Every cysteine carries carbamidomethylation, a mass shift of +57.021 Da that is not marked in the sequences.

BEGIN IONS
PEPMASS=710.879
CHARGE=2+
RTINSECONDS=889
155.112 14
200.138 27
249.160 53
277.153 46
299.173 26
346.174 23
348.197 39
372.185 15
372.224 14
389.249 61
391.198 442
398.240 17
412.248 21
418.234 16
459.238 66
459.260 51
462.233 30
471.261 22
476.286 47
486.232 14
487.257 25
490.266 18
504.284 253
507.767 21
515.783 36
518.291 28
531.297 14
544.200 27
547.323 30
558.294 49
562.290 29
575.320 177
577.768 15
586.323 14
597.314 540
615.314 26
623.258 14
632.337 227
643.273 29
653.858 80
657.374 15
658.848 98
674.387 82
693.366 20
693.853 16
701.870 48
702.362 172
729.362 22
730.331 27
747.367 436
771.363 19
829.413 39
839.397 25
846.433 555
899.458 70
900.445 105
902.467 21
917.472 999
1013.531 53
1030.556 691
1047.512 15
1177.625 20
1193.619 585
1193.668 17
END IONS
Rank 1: NIYLAVDNENKK
Match probability: 99%
Chemical formula: C62H101N17O21
Monoisotopic mass: 1419.7358 Da
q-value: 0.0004
Annotated peaks:
917.472 → y8
1030.556 → y9
1193.619 → y10
846.433 → y7
597.314 → y10^2+
391.198 → b3
747.367 → y6
504.284 → b4
632.337 → y5
575.320 → b5
702.362 → precursor-17^2+
900.445 → y8-17
674.387 → b6
653.858 → y11^2+
899.458 → y8-18
459.238 → y8^2+
389.249 → y3
249.160 → int IY-28
1013.531 → y9-17
558.294 → b5-17
701.870 → precursor-18^2+
476.286 → a4
277.153 → int IY
829.413 → y7-17
515.783 → y9^2+
547.323 → a5
518.291 → y4
200.138 → a2
730.331 → y6-17
615.314 → y5-17
487.257 → b4-17
729.362 → y6-18
372.224 → y3-17
486.232 → int NENK

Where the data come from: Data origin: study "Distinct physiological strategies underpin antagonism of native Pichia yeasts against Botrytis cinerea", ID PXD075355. Organisms in this study: Pichia kudriavzevii and Pichia kluyveri. Digestion of the proteins employed trypsin. The spectra were recorded on timsTOF Pro.